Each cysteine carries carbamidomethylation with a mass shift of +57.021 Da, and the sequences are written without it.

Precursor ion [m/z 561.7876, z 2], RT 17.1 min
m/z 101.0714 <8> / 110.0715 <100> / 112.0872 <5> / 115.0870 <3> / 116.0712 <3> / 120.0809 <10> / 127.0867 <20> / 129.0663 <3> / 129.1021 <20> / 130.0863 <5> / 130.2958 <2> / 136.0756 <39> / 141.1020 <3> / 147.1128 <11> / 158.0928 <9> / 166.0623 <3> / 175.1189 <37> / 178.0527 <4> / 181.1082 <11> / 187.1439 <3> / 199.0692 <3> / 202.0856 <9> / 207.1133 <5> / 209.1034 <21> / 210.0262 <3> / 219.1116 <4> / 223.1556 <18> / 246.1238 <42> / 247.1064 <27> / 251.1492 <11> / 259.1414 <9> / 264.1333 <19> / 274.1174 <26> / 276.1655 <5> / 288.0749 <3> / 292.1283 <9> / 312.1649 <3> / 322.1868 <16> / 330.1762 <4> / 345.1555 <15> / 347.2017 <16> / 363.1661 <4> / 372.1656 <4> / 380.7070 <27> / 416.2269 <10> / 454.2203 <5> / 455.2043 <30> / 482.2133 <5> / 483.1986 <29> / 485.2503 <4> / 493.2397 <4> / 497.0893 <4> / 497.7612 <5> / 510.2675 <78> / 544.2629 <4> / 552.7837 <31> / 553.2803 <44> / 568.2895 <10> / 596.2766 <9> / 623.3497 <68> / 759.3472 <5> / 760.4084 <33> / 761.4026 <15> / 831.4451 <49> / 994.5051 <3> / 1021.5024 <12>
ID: QYAHIYATR
Certainty: very strong, 99%
Mods: none; Calculated mass: 1121.5618 Da; From protein: DNA polymerase delta subunit 2 (POLD2, P49005); Residues: 49-57; Organism: Homo sapiens; Stretches of unproven order: none
Matched peaks:
y1 175.1189
y2 276.1655
y3 347.2017
y4 510.2675
y5 623.3497
y6 760.4084
y6++ 380.7070
y7 831.4451
y7++ 416.2269
y8 994.5051
y8++ 497.7612
b2 292.1283
b3 363.1661
y1-NH3 158.0928
y2-NH3 259.1414
y3-NH3 330.1762
y4-NH3 493.2397
b2-H2O 274.1174
b3-H2O 345.1555
b4-H2O 482.2133
b4-NH3 483.1986
b5-NH3 596.2766
b6-NH3 759.3472
a1 101.0714
a2 264.1333
prec-H2O++ 552.7837
prec-NH3++ 553.2803
internal AH-CO 181.1082
internal AH 209.1034
internal HI-CO 223.1556
internal HI 251.1492
internal AHI 322.1868
internal YAH 372.1656
internal YAHI 485.2503
immonium H 110.0715
immonium R-NH3 112.0872
immonium Y 136.0756

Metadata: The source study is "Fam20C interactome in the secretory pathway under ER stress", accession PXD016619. Sample species: Homo sapiens. The sample: strain: HepG2; material: cells; genotype: FLAG-tagged Fam20C overexpression; extract: anti-FLAG immunoprecipitation, in-gel digest. The proteins had been digested by trypsin. The spectra come from Q Exactive, and fragmentation was by HCD.